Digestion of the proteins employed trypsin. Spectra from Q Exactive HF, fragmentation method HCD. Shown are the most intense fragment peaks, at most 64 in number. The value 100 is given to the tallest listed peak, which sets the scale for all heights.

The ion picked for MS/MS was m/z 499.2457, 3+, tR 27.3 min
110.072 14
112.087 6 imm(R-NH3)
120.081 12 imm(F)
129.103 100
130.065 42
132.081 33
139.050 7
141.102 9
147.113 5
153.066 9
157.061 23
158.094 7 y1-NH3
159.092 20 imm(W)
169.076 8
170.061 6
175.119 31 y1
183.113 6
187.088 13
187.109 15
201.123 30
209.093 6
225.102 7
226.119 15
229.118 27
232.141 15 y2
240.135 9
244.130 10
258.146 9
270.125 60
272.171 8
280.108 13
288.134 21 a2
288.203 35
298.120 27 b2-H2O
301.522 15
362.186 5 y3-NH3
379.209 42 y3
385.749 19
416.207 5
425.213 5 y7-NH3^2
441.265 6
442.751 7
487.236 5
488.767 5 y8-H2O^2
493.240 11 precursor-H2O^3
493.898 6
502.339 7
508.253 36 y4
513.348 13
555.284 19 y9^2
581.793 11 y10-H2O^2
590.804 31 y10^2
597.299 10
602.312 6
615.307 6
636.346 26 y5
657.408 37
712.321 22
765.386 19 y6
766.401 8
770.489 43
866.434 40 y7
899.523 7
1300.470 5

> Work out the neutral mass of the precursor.
Neutral mass: 1494.715 Da; formula: (m/z − 1.00728) × 3.

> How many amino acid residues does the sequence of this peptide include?
Length: 12 residues.

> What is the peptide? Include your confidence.
EWADKTEKEFGR (prob. 0.99)

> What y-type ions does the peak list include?
y1, y2, y3, y4, y5, y6, y7, y9 and y10.

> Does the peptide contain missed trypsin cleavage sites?
missed=2; after K5 and K8.

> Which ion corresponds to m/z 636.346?
The m/z 636.346 peak is y5, meaning the last 5 residues (KEFGR), charge 1+.